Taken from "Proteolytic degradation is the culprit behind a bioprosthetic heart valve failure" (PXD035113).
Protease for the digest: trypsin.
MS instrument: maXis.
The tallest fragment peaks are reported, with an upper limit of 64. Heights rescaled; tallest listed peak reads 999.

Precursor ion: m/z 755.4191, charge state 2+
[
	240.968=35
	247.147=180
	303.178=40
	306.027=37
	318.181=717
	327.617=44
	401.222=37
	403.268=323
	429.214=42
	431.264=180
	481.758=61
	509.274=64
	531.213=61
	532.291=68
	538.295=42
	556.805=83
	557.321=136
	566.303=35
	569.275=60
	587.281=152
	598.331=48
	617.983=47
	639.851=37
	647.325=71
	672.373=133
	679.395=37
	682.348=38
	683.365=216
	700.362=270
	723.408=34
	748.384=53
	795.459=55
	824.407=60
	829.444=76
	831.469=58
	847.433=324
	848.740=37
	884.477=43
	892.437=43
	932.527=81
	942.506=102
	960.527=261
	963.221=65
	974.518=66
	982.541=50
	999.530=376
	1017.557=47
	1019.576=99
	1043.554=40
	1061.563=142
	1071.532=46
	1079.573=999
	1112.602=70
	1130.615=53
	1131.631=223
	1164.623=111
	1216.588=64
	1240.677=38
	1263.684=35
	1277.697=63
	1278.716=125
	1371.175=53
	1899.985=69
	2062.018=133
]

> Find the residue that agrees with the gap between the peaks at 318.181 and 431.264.
Peak-to-peak difference 113.083; matches leucine or isoleucine (L/I), residue mass 113.084.

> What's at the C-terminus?
T (threonine).

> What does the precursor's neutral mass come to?
1508.824 Da, calculated as (m/z − 1.00728) × 2.

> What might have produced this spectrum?
- VFAIPPSFASIFLT | near certain, 99%

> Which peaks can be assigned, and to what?
982.541 -> y9, 1079.573 -> y10, 1263.684 -> y12, 247.147 -> b2, 318.181 -> b3, 431.264 -> b4, 1017.557 -> b10, 1130.615 -> b11, 1277.697 -> b12, 1061.563 -> y10-H2O, 999.530 -> b10-H2O, 1112.602 -> b11-H2O, 403.268 -> a4, 429.214 -> int PPSF, 587.281 -> int PPSFAS

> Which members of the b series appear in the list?
b2, b3, b4, b10, b11 and b12.

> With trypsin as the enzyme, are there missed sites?
No, none.

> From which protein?
Immunoglobulin heavy constant mu (IGHM, P01871), residues 224 to 237 (other genes whose proteins hold it: 1).